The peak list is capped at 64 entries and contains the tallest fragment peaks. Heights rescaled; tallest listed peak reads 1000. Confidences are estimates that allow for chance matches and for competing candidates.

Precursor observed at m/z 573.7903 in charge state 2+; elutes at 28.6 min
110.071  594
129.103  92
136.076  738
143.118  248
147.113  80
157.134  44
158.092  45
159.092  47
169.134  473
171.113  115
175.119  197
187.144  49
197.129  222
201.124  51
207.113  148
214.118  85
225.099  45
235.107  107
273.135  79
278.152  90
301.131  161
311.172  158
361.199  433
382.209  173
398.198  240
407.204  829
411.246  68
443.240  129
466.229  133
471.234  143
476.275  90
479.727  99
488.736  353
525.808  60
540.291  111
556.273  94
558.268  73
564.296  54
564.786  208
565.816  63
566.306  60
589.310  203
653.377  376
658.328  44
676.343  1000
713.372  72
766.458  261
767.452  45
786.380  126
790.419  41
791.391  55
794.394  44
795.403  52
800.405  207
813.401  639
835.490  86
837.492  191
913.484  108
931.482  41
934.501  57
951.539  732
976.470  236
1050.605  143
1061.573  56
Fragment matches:
ion	m/z
y1 +R	175.119
y2 +W	361.199
y4 +VE	589.310
y5 +S	676.343
y6 +H	813.401
y6²⁺	407.204
y7 +Y	976.470
y7²⁺	488.736
b2 +GL	171.113
b4 +YH	471.234
b5 +S	558.268
b7 +VE	786.380
y1-NH3	158.092
y5-H2O	658.328
y6-H2O²⁺	398.198
y7-H2O²⁺	479.727
a2	143.118
a4	443.240
p-H2O²⁺	564.786
int. HS	225.099
int. YH-CO	273.135
int. YH	301.131
imm. H	110.071
imm. Y	136.076
imm. W	159.092
Putative peptide: GLYHSVEWR
Estimated probability: 99%
Modifications: none | Chemical formula: C53H75N15O14 | Calculated mass: 1145.5618 Da | Backbone bonds with an ion: 6 of 8 | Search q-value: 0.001 | Neutral mass: 1145.566 Da | Order taken from the database: G1-L2, V6-E7

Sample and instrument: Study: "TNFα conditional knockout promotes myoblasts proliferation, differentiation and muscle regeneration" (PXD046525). Material from Mus musculus was analysed. Experimental condition: material: primary myoblasts; genotype: floxed control (Tnf flox); time: 2 days differentiation; extract: nuclear protein fraction. Proteins were subjected to digestion with trypsin. MS instrument: Orbitrap Exploris 480 | fragmentation: HCD.